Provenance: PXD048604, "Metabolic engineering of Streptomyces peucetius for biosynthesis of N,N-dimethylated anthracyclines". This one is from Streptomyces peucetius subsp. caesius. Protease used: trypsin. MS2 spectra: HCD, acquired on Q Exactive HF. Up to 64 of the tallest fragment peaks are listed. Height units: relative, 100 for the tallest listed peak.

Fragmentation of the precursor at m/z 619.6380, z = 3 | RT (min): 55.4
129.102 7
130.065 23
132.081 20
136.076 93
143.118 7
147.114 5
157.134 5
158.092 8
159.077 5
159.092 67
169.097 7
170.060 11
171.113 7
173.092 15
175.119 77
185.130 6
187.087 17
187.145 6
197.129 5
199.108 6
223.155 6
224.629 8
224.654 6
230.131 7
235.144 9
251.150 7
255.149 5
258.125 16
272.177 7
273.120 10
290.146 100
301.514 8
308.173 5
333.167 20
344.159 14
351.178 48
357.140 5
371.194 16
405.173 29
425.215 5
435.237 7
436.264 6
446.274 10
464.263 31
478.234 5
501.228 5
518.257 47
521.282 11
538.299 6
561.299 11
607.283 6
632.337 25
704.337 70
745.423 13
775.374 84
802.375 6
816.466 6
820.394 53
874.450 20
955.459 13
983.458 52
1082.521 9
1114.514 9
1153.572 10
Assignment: NVHIGPSDYVAWLDDR
Reliability: near certain
Modifications: none; Molecular formula: C83H121N23O26; Precursor mass error: +3.7 ppm; Intensity explained: 75%; Bond coverage: 11 of 15; Protein: Inositol-3-phosphate synthase (OGH68_18540, A0ABY6I8E6); Position in protein: 257-272; Organism: Streptomyces peucetius; Measured neutral mass: 1855.892 Da
Matched peaks: 136.076: imm(Y) | 143.118: int. IG-CO | 158.092: y1-NH3 | 159.092: imm(W) | 171.113: int. IG | 175.119: y1 | 223.155: int. HI-CO | 230.131: int. AW-CO | 251.150: int. HI | 258.125: int. AW | 273.120: y2-NH3 | 290.146: y2 | 308.173: int. HIG | 333.167: b3-H2O | 344.159: y5-NH3++ | 351.178: b3 | 357.140: int. GPSD | 405.173: y3 | 436.264: a4 | 464.263: b4 | 501.228: y4-NH3 | 518.257: y4 | 521.282: b5 | 704.337: y5 | 775.374: y6 | 820.394: b8 | 874.450: y7 | 955.459: a9 | 983.458: b9 | 1082.521: b10 | 1153.572: b11